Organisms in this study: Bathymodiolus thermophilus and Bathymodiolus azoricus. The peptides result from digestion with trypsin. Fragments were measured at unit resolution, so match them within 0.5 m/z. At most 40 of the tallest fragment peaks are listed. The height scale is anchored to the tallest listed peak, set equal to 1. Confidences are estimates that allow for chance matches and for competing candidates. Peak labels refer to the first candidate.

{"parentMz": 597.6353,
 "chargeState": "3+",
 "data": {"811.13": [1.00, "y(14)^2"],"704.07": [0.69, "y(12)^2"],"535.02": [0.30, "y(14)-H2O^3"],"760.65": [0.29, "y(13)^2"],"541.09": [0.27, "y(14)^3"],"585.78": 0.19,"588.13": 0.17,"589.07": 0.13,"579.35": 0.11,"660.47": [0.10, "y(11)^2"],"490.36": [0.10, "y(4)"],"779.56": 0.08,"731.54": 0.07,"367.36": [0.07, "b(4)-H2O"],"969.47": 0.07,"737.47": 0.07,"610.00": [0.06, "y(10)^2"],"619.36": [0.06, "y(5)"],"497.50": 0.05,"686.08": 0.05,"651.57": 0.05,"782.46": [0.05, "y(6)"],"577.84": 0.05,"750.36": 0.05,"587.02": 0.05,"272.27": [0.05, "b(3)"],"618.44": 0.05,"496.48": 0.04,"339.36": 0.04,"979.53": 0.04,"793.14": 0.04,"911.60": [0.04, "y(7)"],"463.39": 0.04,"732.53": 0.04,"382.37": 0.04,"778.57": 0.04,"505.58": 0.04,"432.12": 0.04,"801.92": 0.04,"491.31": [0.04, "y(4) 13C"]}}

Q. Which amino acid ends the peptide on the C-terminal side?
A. The residue is arginine (R).

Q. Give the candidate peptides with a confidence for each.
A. GITISTAHVEYESEVR
Reliability: 0.99

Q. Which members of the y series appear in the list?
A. y4, y5, y6, y7, y10, y11, y12, y13 and y14.

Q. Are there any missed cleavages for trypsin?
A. No, none.